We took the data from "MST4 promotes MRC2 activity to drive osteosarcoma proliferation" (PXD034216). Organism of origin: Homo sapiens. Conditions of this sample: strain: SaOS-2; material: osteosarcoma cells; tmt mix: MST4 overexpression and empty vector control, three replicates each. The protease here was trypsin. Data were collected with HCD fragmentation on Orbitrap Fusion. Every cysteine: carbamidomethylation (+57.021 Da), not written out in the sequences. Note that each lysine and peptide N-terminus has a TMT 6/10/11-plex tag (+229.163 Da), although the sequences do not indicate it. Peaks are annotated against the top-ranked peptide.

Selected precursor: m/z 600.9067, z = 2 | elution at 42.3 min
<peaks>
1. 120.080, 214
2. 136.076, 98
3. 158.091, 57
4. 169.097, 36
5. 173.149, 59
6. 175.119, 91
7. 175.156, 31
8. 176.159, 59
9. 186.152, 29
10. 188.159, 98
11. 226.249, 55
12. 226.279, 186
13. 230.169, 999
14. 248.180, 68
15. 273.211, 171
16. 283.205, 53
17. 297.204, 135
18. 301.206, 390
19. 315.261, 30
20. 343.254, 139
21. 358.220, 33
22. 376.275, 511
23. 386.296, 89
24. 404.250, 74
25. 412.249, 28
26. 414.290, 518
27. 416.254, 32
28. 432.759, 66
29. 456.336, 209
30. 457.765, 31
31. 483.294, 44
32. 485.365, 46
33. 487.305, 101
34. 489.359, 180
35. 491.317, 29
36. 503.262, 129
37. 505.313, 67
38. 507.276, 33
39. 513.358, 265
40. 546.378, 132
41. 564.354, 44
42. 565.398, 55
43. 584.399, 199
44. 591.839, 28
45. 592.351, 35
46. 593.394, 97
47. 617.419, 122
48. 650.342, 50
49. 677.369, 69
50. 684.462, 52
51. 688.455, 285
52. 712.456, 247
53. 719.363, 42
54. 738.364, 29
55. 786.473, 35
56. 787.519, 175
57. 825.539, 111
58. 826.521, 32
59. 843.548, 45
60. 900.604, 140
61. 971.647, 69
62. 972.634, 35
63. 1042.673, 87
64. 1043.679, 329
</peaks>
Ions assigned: tag ion = 230.169 | b2 = 414.290 | y1 = 376.275 | b1 = 301.206 | y4 = 688.455 | b3 = 513.358 | b5 = 712.456 | b4 = 584.399 | y2 = 489.359 | y5 = 787.519 | a1 = 273.211 | y6 = 900.604 | y3 = 617.419 | b6 = 825.539 | a2 = 386.296 | a5 = 684.462 | a3 = 485.365
Ranking:
1. ALVAQLK: 0.99
Modifications: only the fixed ones | Molecular formula: C50[13C]8H103N11[15N]2O13 | Calculated mass: 1199.8007 Da | Bonds covered: 6 of 6 | Residues whose order the peaks leave open: none